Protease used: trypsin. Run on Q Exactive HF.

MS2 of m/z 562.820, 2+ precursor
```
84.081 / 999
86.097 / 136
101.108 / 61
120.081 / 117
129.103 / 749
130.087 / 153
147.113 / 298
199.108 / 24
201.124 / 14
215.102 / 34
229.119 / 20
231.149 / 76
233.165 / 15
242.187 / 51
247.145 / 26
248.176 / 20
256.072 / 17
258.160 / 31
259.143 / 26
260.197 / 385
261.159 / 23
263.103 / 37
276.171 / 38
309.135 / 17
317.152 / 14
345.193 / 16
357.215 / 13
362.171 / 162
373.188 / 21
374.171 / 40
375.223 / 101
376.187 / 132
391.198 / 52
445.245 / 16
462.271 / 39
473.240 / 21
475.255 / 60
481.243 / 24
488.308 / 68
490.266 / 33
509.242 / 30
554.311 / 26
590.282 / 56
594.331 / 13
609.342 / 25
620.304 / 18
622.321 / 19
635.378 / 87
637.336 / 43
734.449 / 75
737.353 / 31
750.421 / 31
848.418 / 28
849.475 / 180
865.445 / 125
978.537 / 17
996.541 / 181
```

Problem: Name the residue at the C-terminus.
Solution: K, lysine.

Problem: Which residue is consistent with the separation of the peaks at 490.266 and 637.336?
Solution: Spacing 147.070 -> phenylalanine (F), residue mass 147.068.

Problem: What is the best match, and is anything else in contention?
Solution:
#1 KFDVFLDLK	0.99

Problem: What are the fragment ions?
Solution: 84.08 = immonium K-NH3; 129.10 = y1-H2O+; 260.20 = y2+; 147.11 = y1+; 996.54 = y8+; 849.48 = y7+; 362.17 = int(FDV); 130.09 = y1-NH3+; 86.10 = immonium L/I; 376.19 = int(FLD); 865.45 = b7+; 120.08 = immonium F; 375.22 = y3+; 635.38 = y5+; 734.45 = y6+; 488.31 = y4+; 101.11 = a1+; 475.26 = int(DVFL); 391.20 = b3+; 242.19 = y2-H2O+; 637.34 = b5+; 374.17 = b3-NH3+; 462.27 = a4+; 276.17 = b2+; 263.10 = int(FD); 215.10 = int(DV); 490.27 = b4+; 258.16 = b2-H2O+; 750.42 = b6+; 509.24 = int(FDVF); 848.42 = b7-NH3+; 554.31 = precursor-NH3++; 259.14 = b2-NH3+; 247.15 = int(VF); 609.34 = a5+; 261.16 = int(FL); 373.19 = b3-H2O+; 473.24 = b4-NH3+; 248.18 = a2+; 229.12 = int(LD); 620.30 = b5-NH3+; 978.54 = b8+; 233.17 = int(FL-CO); 201.12 = int(LD-CO); 357.22 = y3-H2O+

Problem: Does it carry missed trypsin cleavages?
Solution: n = 1; after K1.

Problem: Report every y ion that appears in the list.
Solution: y1, y2, y3, y4, y5, y6, y7 and y8.

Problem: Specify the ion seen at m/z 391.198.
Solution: m/z 391.198 is b3+: the first 3 residues (KFD), charge 1+.